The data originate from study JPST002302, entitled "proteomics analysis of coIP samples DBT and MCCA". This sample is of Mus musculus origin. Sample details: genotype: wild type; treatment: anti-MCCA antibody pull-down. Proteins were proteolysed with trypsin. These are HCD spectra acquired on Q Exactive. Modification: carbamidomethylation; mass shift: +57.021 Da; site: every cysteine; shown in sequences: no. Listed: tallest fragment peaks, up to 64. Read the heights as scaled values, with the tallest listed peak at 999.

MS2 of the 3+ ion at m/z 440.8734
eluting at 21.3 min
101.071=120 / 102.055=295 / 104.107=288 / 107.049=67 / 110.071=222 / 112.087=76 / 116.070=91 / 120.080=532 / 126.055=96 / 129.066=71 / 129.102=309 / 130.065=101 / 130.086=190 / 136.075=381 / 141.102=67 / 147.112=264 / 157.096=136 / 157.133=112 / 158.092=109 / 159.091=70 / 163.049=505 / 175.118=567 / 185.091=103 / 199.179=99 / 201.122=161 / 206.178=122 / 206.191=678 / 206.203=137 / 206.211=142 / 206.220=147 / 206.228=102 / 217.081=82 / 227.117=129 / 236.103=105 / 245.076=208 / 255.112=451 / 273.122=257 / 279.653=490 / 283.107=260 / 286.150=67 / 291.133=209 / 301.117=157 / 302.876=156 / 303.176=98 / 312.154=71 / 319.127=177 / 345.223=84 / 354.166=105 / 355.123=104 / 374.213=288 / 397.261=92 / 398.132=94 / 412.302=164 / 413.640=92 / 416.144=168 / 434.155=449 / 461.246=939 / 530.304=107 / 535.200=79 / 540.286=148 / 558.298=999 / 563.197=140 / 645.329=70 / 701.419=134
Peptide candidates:
- (+42.01)-EFDELSPSAQR	85%
- other	15%
Modifications: acetylation on the N-terminus
Elemental formula: C56H85N15O22
Error: -0.7 ppm
Matched intensity: 51%
Source protein: Sarcoplasmic/endoplasmic reticulum calcium ATPase 2 (Atp2a2, O55143)
Position in protein: 656-666
Species: Mus musculus
Measured neutral mass: 1319.598 Da
Marked peaks: 101.07 [Imm-Q], 102.06 [Imm-E], 112.09 [Imm-R-NH3], 120.08 [Imm-F], 157.10 [internal-SP-CO], 158.09 [y1-NH3], 175.12 [y1], 185.09 [internal-SP], 201.12 [internal-LS], 217.08 [internal-DE-CO], 245.08 [internal-DE], 279.65 [y5 2+], 286.15 [y2-NH3], 291.13 [a2], 301.12 [b2-H2O], 303.18 [y2], 319.13 [b2], 374.21 [y3], 416.14 [b3-H2O], 434.16 [b3], 461.25 [y4], 535.20 [a4], 540.29 [y5-H2O], 558.30 [y5], 563.20 [b4], 645.33 [y6]